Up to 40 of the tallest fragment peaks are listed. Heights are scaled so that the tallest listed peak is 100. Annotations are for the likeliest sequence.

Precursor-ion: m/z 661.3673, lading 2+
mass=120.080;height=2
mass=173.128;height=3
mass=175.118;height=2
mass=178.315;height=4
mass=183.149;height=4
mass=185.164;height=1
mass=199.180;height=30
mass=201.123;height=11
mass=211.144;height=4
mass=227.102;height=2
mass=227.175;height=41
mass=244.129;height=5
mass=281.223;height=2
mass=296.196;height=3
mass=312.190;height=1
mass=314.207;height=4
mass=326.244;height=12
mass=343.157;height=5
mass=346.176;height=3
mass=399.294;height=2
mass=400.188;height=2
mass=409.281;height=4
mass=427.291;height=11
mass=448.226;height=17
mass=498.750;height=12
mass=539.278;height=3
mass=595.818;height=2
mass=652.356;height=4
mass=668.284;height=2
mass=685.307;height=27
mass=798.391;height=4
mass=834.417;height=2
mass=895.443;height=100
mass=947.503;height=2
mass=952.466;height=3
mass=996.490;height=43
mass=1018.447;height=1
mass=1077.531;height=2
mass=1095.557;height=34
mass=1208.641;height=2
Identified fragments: 175.118 -> y1 +R | 685.307 -> y5 | 343.157 -> y5^2+ | 798.391 -> y6 +L | 895.443 -> y7 +P | 448.226 -> y7^2+ | 996.490 -> y8 +T | 498.750 -> y8^2+ | 1095.557 -> y9 +V | 1208.641 -> y10 +L | 227.175 -> b2 +LL | 326.244 -> b3 +V | 427.291 -> b4 +T | 668.284 -> y5-17 | 539.278 -> y9-18^2+ | 595.818 -> y10-18^2+ | 409.281 -> b4-18 | 199.180 -> a2 | 399.294 -> a4 | 652.356 -> p-18^2+ | 173.128 -> VT-28 internal | 183.149 -> PL-28 internal | 201.123 -> VT internal | 211.144 -> PL internal | 296.196 -> LVT-18 internal | 312.190 -> TPL internal | 314.207 -> LVT internal
Candidate sequences: {"LLVTPLPQGC[Nethylmaleimide]R": "99%"}
Mods: N-ethylmaleimide on C10
Monoisotopic mass: 1320.7224 Da
Mass error: -1.8 ppm
Matched intensity: 92%
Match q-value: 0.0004
Precursor neutral mass: 1320.720 Da

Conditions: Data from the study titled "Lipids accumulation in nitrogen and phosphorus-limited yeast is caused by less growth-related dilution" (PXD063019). The study's record names Yarrowia lipolytica and Rhodotorula toruloides. Recorded for this sample: strain: IFO0880; material: cells; method: label-free data-dependent acquisition, Orbitrap Fusion Lumos. Enzyme used for proteolysis: trypsin. Method used for fragmentation: HCD.